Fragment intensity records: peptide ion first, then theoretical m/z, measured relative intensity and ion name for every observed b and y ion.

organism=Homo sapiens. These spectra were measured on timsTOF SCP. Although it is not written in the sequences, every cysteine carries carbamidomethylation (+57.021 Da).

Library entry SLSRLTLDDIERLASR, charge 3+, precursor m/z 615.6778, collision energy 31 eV
366.212 6 y6^2+
422.754 81 y7^2+
480.267 93 y8^2+
537.781 100 y9^2+
771.472 75 b7
886.499 40 b8

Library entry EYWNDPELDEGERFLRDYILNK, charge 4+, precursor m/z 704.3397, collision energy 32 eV
261.156 56 y2
293.113 65 b2
374.240 67 y3
479.193 54 b3
593.235 72 b4
650.387 47 y5
708.262 22 b5
762.420 100 y12^2+
826.941 42 y13^2+
940.997 53 y15^2+
1005.518 41 y16^2+
1054.045 86 y17^2+
1111.558 6 y18^2+

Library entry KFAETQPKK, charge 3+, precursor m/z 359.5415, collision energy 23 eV
275.208 51 y2
301.187 33 y5^2+
347.208 54 b3
365.708 100 y6^2+
372.261 42 y3
401.227 53 y7^2+
476.250 64 b4
500.319 51 y4
601.367 72 y5
730.409 36 y6
801.446 16 y7

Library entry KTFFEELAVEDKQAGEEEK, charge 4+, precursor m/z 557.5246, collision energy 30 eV
276.155 16 y2
377.218 65 b3
405.198 38 y3
517.243 44 y9^2+
524.287 41 b4
581.765 85 y10^2+
591.262 77 y5
631.299 100 y11^2+
653.329 58 b5
662.299 58 y6
666.818 80 y12^2+
723.360 86 y13^2+
782.372 88 b6
783.396 21 b13^2+
790.358 69 y7
895.456 21 b7
918.453 31 y8

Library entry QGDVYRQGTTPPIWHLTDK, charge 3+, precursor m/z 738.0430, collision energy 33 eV
553.803 100 y9^2+
613.330 97 y5
799.410 81 y6
1009.547 42 y8
1106.522 49 b10

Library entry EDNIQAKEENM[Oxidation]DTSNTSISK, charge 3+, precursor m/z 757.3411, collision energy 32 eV
359.120 52 b3
472.204 18 b4
550.250 100 y10^2+
767.820 94 b13^2+
799.394 66 b7
835.880 81 y15^2+
899.910 74 y16^2+
956.452 17 y17^2+

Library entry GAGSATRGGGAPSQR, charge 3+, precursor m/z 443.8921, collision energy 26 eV
308.164 99 y6^2+
358.178 80 b9^2+
365.186 46 y8^2+
422.207 77 b11^2+
445.204 100 b6
529.279 83 y11^2+
601.305 64 b7
658.327 50 b8
672.342 71 y7